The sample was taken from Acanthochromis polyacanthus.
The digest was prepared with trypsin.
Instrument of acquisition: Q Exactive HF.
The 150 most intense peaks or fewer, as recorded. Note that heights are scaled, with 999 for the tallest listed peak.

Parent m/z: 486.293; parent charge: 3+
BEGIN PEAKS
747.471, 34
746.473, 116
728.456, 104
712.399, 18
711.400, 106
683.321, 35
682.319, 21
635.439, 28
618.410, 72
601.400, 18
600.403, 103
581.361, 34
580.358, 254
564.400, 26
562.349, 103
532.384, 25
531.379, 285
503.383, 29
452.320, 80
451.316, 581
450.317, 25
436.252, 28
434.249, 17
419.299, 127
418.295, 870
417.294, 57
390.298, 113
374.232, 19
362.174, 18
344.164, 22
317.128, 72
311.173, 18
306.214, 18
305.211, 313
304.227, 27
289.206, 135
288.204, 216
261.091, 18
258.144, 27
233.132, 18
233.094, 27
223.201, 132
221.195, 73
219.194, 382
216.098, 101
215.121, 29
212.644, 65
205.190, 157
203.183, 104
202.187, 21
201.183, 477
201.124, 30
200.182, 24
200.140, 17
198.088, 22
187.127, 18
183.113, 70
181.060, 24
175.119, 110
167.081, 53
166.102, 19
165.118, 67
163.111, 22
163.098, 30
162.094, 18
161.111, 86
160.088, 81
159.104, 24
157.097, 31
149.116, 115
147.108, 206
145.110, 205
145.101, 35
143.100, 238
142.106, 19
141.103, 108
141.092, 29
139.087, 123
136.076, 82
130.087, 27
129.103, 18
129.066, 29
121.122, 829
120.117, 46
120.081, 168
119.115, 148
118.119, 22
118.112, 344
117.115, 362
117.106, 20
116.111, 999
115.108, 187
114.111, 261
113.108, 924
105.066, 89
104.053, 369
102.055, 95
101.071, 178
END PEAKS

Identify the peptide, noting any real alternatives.
  (itraq8)-ILSQMEK(itraq8) | 0.99

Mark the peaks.
101.071 imm Q
102.055 imm E
104.053 imm M
113.108 reporter ion
114.111 reporter ion
115.108 reporter ion
116.111 reporter ion
117.106 reporter ion
117.115 reporter ion
118.112 reporter ion
118.119 reporter ion
119.115 reporter ion
120.117 reporter ion
121.122 reporter ion
305.211 tag ion
306.214 tag ion M+1
390.298 a1
418.295 b1
419.299 b1 M+1
451.316 y1
452.320 y1 M+1
503.383 a2
531.379 b2
532.384 b2 M+1
562.349 y2-H2O
580.358 y2
581.361 y2 M+1
600.403 b3-H2O
618.410 b3
711.400 y3
712.399 y3 M+1
728.456 b4-H2O
746.473 b4
747.471 b4 M+1

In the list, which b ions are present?
b1, b2, b3 and b4.

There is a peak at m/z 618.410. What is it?
The ion observed at m/z 618.410 is b3. It represents the first 3 residues (ILS), charge 1+.

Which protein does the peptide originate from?
Aspartate aminotransferase (A0A3Q1FHN3), residues 281 to 287; number of other genes with the same peptide: 2.